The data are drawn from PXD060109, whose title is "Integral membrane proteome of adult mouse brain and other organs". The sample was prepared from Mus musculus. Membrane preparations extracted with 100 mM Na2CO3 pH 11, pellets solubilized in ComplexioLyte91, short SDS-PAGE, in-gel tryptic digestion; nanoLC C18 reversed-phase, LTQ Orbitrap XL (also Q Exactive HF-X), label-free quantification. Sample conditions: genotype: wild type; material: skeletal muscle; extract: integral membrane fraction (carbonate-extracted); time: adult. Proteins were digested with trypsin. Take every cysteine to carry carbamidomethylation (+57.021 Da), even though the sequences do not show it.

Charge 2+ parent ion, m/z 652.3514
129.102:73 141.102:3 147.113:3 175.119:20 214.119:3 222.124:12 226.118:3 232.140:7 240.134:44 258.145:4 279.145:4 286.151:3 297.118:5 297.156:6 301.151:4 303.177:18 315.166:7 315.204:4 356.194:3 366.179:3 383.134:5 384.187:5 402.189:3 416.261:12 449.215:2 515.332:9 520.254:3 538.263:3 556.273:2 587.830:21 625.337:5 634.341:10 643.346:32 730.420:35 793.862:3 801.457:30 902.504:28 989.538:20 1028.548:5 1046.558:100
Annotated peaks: y1 175.119, y2 303.177, y3 416.261, y4 515.332, y6 730.420, y7 801.457, y8 902.504, y9 989.538, y10 1046.558, y11 2+ 587.830, b2 258.145, b3 315.166, y2-NH3 286.151, y10-H2O 1028.548, b2-H2O 240.134, b3-H2O 297.156, b4-H2O 384.187, b6-H2O 556.273, precursor-H2O 2+ 643.346
Likeliest peptide: EKGSTASQVLQR [99%]
Precursor error: -0.7 ppm
Bond coverage: 10 of 11
Protein: Solute carrier family 25 member 3 (Slc25a3, Q8VEM8)
Location: 289-300
Taxon: Mus musculus
Neutral mass: 1302.688 Da
Residues the ladder does not order: S7-Q8